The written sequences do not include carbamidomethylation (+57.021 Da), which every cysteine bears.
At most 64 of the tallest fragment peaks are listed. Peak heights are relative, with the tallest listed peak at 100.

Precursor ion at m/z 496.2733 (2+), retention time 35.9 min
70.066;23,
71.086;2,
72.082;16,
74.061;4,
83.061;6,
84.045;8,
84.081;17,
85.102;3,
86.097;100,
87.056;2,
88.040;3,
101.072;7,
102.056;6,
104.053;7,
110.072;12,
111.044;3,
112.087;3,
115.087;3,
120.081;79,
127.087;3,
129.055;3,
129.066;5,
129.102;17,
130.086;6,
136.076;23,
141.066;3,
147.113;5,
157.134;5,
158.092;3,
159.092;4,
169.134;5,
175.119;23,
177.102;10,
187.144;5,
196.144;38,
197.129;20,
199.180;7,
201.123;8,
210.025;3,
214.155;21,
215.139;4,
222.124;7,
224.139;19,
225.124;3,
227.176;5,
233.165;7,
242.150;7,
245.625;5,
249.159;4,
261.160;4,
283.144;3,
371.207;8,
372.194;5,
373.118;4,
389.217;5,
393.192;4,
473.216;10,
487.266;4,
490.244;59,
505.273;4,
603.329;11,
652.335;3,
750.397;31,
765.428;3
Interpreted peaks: 175.12 is y1, 393.19 is y3, 490.24 is y4, 245.63 is y4++, 603.33 is y5, 750.40 is y6, 242.15 is b2, 389.22 is b3, 158.09 is y1-NH3, 473.22 is y4-NH3, 224.14 is b2-H2O, 225.12 is b2-NH3, 371.21 is b3-H2O, 372.19 is b3-NH3, 101.07 is a1, 214.16 is a2, 487.27 is p-H2O++, 233.17 is internal LF-CO, 261.16 is internal LF, 70.07 is P immonium, 84.05 is Q-NH3 immonium, 86.10 is L/I immonium, 104.05 is M immonium, 112.09 is R-NH3 immonium, 120.08 is F immonium
Shortlist:
1. QLFLPSMR - 0.75
Precursor neutral mass: 990.532 Da

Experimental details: The sample was prepared from Homo sapiens. Experimental condition: material: lung tissue; clinical group: lung squamous cell carcinoma tumor; method: label-free LC-MS/MS, Q Exactive, basic reversed-phase fractionation; fraction: bRPLC fraction 06. The technique used to fragment the peptides was HCD.